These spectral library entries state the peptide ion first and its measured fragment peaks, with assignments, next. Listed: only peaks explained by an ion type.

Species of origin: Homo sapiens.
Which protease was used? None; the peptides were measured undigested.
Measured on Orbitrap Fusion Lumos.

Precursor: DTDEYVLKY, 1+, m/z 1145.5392
m/z 136.076 (I 7) imm(Y); m/z 217.082 (I 17) b2+; m/z 235.144 (I 6) int. YV-CO
m/z 242.186 (I 23) int. LK; m/z 245.076 (I 33) int. DE; m/z 263.138 (I 8) int. YV
m/z 293.113 (I 11) int. EY; m/z 310.175 (I 31) y2+; m/z 332.108 (I 33) b3+
m/z 346.124 (I 13) int. TDE; m/z 374.170 (I 5) int. EYV-H2O; m/z 390.129 (I 4) int. DEY-H2O
m/z 392.179 (I 6) int. EYV; m/z 408.139 (I 36) int. DEY; m/z 423.259 (I 15) y3+
m/z 433.155 (I 17) a4+; m/z 443.139 (I 18) b4-H2O+; m/z 461.150 (I 100) b4+
m/z 507.208 (I 9) int. DEYV; m/z 509.187 (I 9) int. TDEY; m/z 522.326 (I 7) y4+
m/z 596.219 (I 29) a5+; m/z 606.203 (I 23) b5-H2O+; m/z 624.214 (I 72) b5+
m/z 695.286 (I 5) a6+; m/z 705.271 (I 14) b6-H2O+; m/z 723.281 (I 25) b6+
Certainty: very strong, 99%

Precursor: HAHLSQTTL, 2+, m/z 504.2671
m/z 101.071 (I 13) imm(Q); m/z 110.071 (I 21) imm(H); m/z 132.102 (I 23) y1+
m/z 209.103 (I 28) b2+; m/z 233.149 (I 21) y2+; m/z 328.151 (I 8) b3-H2O+
m/z 328.666 (I 19) b6-H2O++; m/z 346.161 (I 17) b3+; m/z 459.245 (I 18) b4+
m/z 528.270 (I 18) b5-H2O+; m/z 546.278 (I 17) b5+; m/z 674.333 (I 19) b6+
m/z 757.374 (I 100) b7-H2O+; m/z 775.385 (I 19) b7+; m/z 858.420 (I 17) b8-H2O+
Certainty: very strong, 99%

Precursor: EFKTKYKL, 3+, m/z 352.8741
m/z 120.081 (I 66) imm(F); m/z 132.102 (I 39) y1+; m/z 136.076 (I 48) imm(Y)
m/z 260.196 (I 37) y2+; m/z 423.259 (I 38) y3+; m/z 488.249 (I 43) b4-H2O+
m/z 521.307 (I 23) int. KTKY; m/z 616.342 (I 16) b5-H2O+; m/z 652.401 (I 26) y5+
m/z 763.470 (I 22) y6-NH3+; m/z 779.410 (I 30) b6-H2O+; m/z 780.496 (I 22) y6+
m/z 907.493 (I 33) b7-H2O+; m/z 925.510 (I 100) b7+
Certainty: strong, 90%
Not ruled out: EFKTKYKI (very weak, 10%)

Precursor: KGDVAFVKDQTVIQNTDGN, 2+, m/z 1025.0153
m/z 301.150 (I 2) b3+; m/z 388.145 (I 1) y4-H2O+; m/z 400.218 (I 2) b4+
m/z 406.156 (I 2) y4+; m/z 471.255 (I 3) b5+; m/z 502.188 (I 1) y5-H2O+
m/z 520.198 (I 4) y5+; m/z 618.323 (I 4) b6+; m/z 630.246 (I 2) y6-H2O+
m/z 648.256 (I 6) y6+; m/z 717.392 (I 9) b7+; m/z 744.317 (I 1) y7-NH3+
m/z 761.340 (I 5) y7+; m/z 845.488 (I 3) b8+; m/z 930.476 (I 3) b17++
m/z 960.511 (I 2) b9+; m/z 1088.576 (I 2) b10+; m/z 1189.618 (I 3) b11+
m/z 1260.692 (I 2) a12+; m/z 1270.677 (I 3) b12-H2O+; m/z 1288.686 (I 13) b12+
m/z 1332.632 (I 4) y12+; m/z 1383.751 (I 2) b13-H2O+; m/z 1401.770 (I 17) b13+
m/z 1431.702 (I 2) y13+; m/z 1529.830 (I 9) b14+; m/z 1578.782 (I 2) y14+
m/z 1626.848 (I 2) b15-NH3+; m/z 1727.894 (I 2) b16-NH3+; m/z 1744.914 (I 4) b16+
m/z 1841.927 (I 5) b17-H2O+; m/z 1859.945 (I 16) b17+; m/z 1916.969 (I 5) b18+
m/z 2049.019 (I 100) p+
Certainty: very strong, 99%

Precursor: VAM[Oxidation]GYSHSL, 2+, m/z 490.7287
m/z 110.071 (I 5) imm(H); m/z 132.102 (I 4) y1+; m/z 136.075 (I 7) imm(Y)
m/z 143.118 (I 38) a2+; m/z 171.113 (I 33) b2+; m/z 219.080 (I 7) int. AM[Oxidation]
m/z 219.134 (I 6) y2+; m/z 225.097 (I 8) int. SH; m/z 356.192 (I 20) y3+
m/z 405.675 (I 18) y7++; m/z 409.194 (I 19) y8-CH4SO++; m/z 425.211 (I 6) y4-H2O+
m/z 441.193 (I 21) y8++; m/z 443.224 (I 18) y4+; m/z 445.181 (I 9) int. GYSH
m/z 645.297 (I 8) y6-H2O+; m/z 663.309 (I 100) y6+; m/z 746.349 (I 85) y7-CH4SO+
m/z 810.343 (I 47) y7+; m/z 817.387 (I 8) y8-CH4SO+; m/z 881.383 (I 69) y8+
Certainty: very strong, 99%

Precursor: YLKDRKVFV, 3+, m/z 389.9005
m/z 120.081 (I 35) imm(F); m/z 136.076 (I 100) imm(Y); m/z 249.159 (I 26) a2+
m/z 265.154 (I 12) y2+; m/z 763.446 (I 16) y6+; m/z 875.547 (I 13) a7+
m/z 885.527 (I 13) b7-H2O+; m/z 891.542 (I 53) y7+; m/z 903.547 (I 13) b7+
m/z 1004.623 (I 57) y8+; m/z 1022.612 (I 30) a8+; m/z 1050.607 (I 12) b8+
Certainty: strong, 95%